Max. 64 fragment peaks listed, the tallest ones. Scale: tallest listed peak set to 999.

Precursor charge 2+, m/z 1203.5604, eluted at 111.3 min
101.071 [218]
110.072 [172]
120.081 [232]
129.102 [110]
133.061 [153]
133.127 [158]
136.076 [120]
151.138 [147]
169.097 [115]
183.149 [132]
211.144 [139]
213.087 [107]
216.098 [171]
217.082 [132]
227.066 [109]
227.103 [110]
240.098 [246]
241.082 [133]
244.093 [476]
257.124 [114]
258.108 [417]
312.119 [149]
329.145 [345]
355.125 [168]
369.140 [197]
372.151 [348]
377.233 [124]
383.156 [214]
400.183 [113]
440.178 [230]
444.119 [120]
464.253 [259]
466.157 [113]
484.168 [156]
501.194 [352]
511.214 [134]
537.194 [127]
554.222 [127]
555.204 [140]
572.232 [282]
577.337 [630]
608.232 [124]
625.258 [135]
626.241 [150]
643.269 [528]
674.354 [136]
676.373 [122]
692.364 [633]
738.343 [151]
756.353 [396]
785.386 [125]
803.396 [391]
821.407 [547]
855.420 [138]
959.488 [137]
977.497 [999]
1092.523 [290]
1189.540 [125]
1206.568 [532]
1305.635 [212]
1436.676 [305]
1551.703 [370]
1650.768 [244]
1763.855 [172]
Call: DQQEAALVDMVN(deam)DGVEDLRC(cam)K
Posterior probability: 65%
Other contenders: DQQEAALVDMVNDGVEDLRC(cam)K with an M+1 precursor [25%]
Deamidation and a 13C precursor both add about 1 Da.
From protein: Glutathione S-transferase P (GSTP1, P09211)
Position in protein: 83-103
Organism: Homo sapiens
Peak assignments, assuming the first:
* 643.269 = b6
* 244.093 = b2
* 756.353 = b7
* 501.194 = b4
* 372.151 = b3
* 329.145 = int(QEA)
* 572.232 = b5
* 101.071 = imm(Q)
* 216.098 = a2
* 355.125 = b3-NH3
* 484.168 = b4-NH3
* 738.343 = b7-H2O
* 626.241 = b6-NH3
* 555.204 = b5-NH3
* 855.420 = b8
* 625.258 = b6-H2O
* 554.222 = b5-H2O
* 400.183 = int(QEAA)
* 129.102 = y1-H2O
* 227.066 = b2-NH3

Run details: The sample under study is from Homo sapiens. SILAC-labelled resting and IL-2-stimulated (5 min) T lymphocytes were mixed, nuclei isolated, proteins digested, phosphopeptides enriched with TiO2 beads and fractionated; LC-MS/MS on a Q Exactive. The protease here was trypsin. How were the ions fragmented? By HCD.